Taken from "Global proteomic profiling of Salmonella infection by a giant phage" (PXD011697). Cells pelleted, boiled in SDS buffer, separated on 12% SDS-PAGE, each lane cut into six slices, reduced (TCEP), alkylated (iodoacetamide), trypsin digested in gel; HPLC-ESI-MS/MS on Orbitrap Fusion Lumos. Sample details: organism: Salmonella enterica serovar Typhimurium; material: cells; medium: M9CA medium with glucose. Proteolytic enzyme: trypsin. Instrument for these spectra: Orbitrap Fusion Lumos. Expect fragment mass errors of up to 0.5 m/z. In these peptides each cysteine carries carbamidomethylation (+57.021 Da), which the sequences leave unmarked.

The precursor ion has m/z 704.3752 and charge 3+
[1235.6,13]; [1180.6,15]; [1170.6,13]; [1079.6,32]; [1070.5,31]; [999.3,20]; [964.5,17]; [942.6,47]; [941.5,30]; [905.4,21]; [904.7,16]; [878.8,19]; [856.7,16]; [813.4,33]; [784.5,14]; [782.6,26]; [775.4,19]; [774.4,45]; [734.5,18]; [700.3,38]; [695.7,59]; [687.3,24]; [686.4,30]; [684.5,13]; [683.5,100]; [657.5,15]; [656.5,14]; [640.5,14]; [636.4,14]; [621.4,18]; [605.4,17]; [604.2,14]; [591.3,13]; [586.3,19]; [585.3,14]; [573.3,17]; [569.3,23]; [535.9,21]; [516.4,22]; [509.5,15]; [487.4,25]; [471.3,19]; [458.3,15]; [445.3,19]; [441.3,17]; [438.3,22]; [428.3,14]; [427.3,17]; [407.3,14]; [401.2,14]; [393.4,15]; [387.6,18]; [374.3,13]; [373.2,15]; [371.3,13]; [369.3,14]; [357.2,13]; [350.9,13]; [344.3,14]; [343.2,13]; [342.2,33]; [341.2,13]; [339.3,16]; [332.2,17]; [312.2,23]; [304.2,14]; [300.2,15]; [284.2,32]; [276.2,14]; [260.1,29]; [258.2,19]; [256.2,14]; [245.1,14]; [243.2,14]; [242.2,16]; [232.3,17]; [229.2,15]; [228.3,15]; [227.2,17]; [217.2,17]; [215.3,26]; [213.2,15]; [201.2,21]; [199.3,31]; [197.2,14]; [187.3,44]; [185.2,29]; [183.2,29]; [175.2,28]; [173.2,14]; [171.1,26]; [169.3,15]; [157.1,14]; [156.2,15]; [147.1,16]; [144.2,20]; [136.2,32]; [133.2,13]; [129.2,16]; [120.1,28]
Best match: FVHGGAMLQEVCVPVLQVK (99%)
Modified residues: only the fixed ones
Chemical formula: C95H155N25O25S2
Theoretical neutral mass: 2110.1067 Da
Precursor error: -1.4 ppm
Matched intensity: 28%
Cleavages seen: 12 of 18
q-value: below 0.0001
Observed mass: 2110.104 Da
Assignments: [(120.1, "imm(F)"), (147.1, "y1"), (342.2, "y6 2+"), (350.9, "b7 2+"), (374.3, "y3"), (407.3, "b8 2+"), (441.3, "b4"), (471.3, "b9 2+"), (487.4, "y4"), (535.9, "b10 2+"), (569.3, "b6"), (585.3, "b11 2+"), (586.3, "y5 or y10 2+"), (683.5, "y6"), (684.5, "y6 iso1"), (700.3, "b7"), (782.6, "y7"), (813.4, "b8"), (941.5, "b9"), (942.6, "y8"), (1070.5, "b10"), (1170.6, "y10")]